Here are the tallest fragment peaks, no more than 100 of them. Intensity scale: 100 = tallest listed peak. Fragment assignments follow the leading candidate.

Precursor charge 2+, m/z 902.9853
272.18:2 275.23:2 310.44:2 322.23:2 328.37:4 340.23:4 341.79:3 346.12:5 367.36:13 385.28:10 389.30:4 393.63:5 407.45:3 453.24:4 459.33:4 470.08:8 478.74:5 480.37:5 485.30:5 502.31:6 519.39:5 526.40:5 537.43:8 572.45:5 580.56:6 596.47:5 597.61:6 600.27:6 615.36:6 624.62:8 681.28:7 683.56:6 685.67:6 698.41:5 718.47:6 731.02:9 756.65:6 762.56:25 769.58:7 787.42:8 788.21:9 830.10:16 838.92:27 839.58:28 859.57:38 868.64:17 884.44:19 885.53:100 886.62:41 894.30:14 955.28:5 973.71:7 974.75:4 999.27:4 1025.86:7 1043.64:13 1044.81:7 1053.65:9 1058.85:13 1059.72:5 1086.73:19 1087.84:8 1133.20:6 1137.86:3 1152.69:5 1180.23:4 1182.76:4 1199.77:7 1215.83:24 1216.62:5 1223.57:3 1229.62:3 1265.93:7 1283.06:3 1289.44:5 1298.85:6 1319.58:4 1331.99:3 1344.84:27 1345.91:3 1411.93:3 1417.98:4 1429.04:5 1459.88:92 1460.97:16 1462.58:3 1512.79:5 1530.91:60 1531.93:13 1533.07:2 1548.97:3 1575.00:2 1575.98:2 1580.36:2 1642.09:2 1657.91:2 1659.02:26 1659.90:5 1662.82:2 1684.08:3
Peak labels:
- y2 +KK, 275.23
- y9, 1043.64
- y10 +R, 1199.77
- y11 +V, 1298.85
- y12 +I, 1411.93
- y13 +Y, 1575.00
- y13++, 788.21
- b6, 762.56
- b7 +P, 859.57
- b8 +N, 973.71
- b9 +I, 1086.73
- b10 +E, 1215.83
- b11 +E, 1344.84
- b12 +D, 1459.88
- b13 +A, 1530.91
- b14 +K, 1659.02
- b14++, 830.10
- y3-H2O, 328.37
- y5-H2O, 572.45
- y10-NH3, 1182.76
- b13-H2O, 1512.79
- precursor-H2O++, 894.30
- b8 iso1, 974.75
- y9 iso1, 1044.81
- b9 iso1, 1087.84
- b11 iso1, 1345.91
- b12 iso1, 1460.97
- b13 iso1, 1531.93
- y13 iso1, 1575.98
- b14 iso1, 1659.90
Sequence: VMYIVRPNIEEDAKK
Confidence in the match: firm
Competing matches: n/a
Monoisotopic mass: 1803.9553 Da
Error: +0.4 ppm
Matched intensity: 46%
Source protein: Small ribosomal subunit protein bS6 (rpsF, A6QE47)
Position in protein: 6-20
Termini: one end was not made by the enzyme
Residues whose order the peaks leave open: V1-M2

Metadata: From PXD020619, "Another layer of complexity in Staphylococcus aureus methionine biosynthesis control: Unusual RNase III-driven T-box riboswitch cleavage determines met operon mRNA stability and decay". Source species: Staphylococcus aureus subsp. aureus str. Newman. Sample conditions: strain: Newman; material: cells; medium: chemically defined medium without methionine; treatment: methionine addition after methionine deprivation; dose: 10 mM methionine. The digest was prepared with trypsin. Expect fragment mass errors of up to 0.5 m/z.